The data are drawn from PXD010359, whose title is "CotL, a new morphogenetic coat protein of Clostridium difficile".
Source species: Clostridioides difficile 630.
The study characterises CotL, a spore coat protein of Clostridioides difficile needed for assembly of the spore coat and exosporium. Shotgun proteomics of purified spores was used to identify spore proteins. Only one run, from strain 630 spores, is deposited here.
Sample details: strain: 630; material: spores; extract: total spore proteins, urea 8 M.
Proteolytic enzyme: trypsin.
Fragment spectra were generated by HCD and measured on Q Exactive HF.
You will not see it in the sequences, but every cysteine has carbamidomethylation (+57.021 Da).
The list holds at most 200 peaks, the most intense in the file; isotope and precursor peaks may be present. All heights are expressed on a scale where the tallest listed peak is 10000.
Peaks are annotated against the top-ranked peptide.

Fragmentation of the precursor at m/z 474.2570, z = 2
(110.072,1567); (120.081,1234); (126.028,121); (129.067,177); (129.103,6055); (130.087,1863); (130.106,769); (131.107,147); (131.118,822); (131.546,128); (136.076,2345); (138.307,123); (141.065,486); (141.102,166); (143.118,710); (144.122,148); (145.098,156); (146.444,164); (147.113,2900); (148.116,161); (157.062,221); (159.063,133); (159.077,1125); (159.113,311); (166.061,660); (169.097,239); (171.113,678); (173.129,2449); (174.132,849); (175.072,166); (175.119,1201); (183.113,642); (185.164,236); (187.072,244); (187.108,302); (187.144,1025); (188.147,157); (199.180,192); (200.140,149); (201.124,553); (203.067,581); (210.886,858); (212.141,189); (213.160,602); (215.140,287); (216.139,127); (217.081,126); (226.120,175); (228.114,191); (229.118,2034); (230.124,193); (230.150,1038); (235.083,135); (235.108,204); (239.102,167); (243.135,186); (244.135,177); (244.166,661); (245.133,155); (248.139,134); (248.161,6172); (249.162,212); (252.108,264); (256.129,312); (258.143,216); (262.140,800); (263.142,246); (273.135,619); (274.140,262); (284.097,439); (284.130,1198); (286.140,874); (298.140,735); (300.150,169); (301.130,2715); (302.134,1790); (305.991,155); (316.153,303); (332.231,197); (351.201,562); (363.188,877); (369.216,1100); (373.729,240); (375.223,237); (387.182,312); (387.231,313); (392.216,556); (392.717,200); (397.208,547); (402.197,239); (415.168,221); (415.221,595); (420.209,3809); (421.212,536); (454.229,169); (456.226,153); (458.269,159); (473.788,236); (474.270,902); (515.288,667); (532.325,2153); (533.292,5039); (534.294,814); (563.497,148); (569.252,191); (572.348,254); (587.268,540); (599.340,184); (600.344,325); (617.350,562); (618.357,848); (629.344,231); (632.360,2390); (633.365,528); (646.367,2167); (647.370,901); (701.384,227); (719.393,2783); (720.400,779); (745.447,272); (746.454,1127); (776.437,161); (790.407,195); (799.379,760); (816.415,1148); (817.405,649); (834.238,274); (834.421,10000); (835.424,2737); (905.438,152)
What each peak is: 147.113 is y1, 248.161 is y2, 363.188 is y3, 420.209 is y4, 533.292 is y5, 632.360 is y6, 719.393 is y7, 834.421 is y8, 229.118 is b2, 316.153 is b3, 415.221 is b4, 129.103 is y1-H2O, 130.087 is y1-NH3, 230.150 is y2-H2O, 402.197 is y4-H2O, 515.288 is y5-H2O, 258.143 is y5-H2O++, 701.384 is y7-H2O, 816.415 is y8-H2O, 298.140 is b3-H2O, 397.208 is b4-H2O, 201.124 is a2, 143.118 is internal-LG-CO, 159.113 is internal-SV-CO, 169.097 is internal-SV-H2O, 171.113 is internal-LG, 175.072 is internal-N[Deamidated]S-CO, 185.164 is internal-VL-CO, 187.108 is internal-SV, 203.067 is internal-N[Deamidated]S, 213.160 is internal-VL, 217.081 is internal-DT, 286.140 is internal-LGD, 302.134 is internal-N[Deamidated]SV, 130.106 is y1-H2O isotope, 144.122 is internal-LG-CO isotope, 148.116 is y1 isotope, 230.124 is b2 isotope, 249.162 is y2 isotope, 421.212 is y4 isotope, 534.294 is y5 isotope, 633.365 is y6 isotope, 720.400 is y7 isotope, 835.424 is y8 isotope
Match: LN[Deamidated]SVLGDTK (0.99)
Modifications: deamidation on N2
Elemental formula: C40H70N10O16
Calculated mass: 946.4971 Da
Mass error: +2.4 ppm
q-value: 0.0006
Source protein: Tetracycline resistance protein Tn5397 (tetM, Q188V1)
Protein positions: 323-331
Taxon: Clostridioides difficile
Measured neutral mass: 946.499 Da
Residues the ladder does not order: none